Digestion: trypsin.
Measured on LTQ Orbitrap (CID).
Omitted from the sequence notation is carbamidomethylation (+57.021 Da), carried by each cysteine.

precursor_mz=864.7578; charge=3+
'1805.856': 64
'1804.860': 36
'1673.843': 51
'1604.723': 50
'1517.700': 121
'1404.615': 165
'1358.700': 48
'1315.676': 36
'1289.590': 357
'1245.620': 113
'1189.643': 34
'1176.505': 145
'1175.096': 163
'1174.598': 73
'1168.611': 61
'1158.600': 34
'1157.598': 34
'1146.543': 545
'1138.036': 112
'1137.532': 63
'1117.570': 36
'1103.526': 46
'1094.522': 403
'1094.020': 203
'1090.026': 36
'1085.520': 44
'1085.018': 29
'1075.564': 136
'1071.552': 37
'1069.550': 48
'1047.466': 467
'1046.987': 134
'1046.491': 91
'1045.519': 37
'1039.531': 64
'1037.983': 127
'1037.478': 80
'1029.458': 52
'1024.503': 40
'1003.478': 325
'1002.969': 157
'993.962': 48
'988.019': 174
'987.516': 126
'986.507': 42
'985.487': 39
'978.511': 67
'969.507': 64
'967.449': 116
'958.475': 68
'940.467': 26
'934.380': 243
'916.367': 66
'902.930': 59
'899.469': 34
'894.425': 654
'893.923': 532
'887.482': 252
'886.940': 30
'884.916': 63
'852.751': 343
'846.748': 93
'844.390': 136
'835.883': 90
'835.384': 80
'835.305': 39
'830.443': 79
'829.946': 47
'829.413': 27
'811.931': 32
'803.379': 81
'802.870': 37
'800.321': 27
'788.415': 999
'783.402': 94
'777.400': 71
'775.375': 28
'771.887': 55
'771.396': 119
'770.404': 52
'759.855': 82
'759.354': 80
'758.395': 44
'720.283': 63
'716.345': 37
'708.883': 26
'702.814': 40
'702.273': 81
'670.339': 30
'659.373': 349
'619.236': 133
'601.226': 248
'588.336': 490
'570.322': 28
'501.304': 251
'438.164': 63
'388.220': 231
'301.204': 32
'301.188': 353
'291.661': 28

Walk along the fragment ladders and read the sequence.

The precursor appears at m/z 864.7578 with charge 3+; its neutral mass is 2591.252 Da.

From the C-terminus, the y series, with water plus one proton (19.018) as its origin:
y? 301.188: +282.170 = a gap that this step does not resolve
y? 388.220: +87.032 = S
y? 501.304: +113.084 = L/I
y? 588.336: +87.032 = S
y? 659.373: +71.037 = A
y? 788.415: +129.042 = E
y? 887.482: +99.067 = V
y? 1075.564: +188.082 = a gap consistent with S + T
Intact peptide (MH+) less the final y ion: 1516.69 = a gap that this step does not resolve

b ladder from the N-terminus, baseline proton = 1.007:
b? 619.236: +618.229 = a gap that this step does not resolve
b? 720.283: +101.047 = T
b? 835.305: +115.022 = D
b? 934.380: +99.075 = V
b? 1047.466: +113.086 = L/I
b? 1176.505: +129.039 = E
b? 1289.590: +113.085 = L/I
b? 1404.615: +115.025 = D
b? 1517.700: +113.085 = L/I
b? 1604.723: +87.023 = S

Joining the ladders at b 1604.723 and y 887.482: 101.06 = T

Together the steps give (618.229 Da)TDVLELDLSTVEASLS(282.170 Da), with each open stretch written as its mass. L is written for L/I.

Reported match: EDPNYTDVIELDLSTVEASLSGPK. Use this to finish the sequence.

Gap 618.229 -> EDPNY (618.229)
Gap 282.170 -> GPK (282.169)
Whole peptide: calculated 2591.249 Da, measured 2591.252.

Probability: 99%
Ions assigned:
- 301.188: y3
- 388.220: y4
- 438.164: b4-H2O
- 501.304: y5
- 570.322: y6-H2O
- 588.336: y6
- 601.226: b5-H2O
- 619.236: b5
- 659.373: y7
- 702.273: b6-H2O
- 708.883: y14(2+)
- 720.283: b6
- 770.404: y8-H2O
- 771.396: y8-NH3
- 783.402: y22(3+)
- 788.415: y8
- 829.946: y16(2+)
- 830.443: y16(2+) 13C
- 835.305: b7
- 887.482: y9
- 916.367: b8-H2O
- 934.380: b8
- 978.511: y19-H2O(2+)
- 987.516: y19(2+)
- 988.019: y19(2+) 13C
- 1029.458: b9-H2O
- 1047.466: b9
- 1075.564: y11
- 1174.598: y22(2+)
- 1175.096: y22(2+) 13C
- 1176.505: b10
- 1289.590: b11
- 1404.615: b12
- 1517.700: b13
- 1604.723: b14
- 1804.860: b16
- 1805.856: b16 13C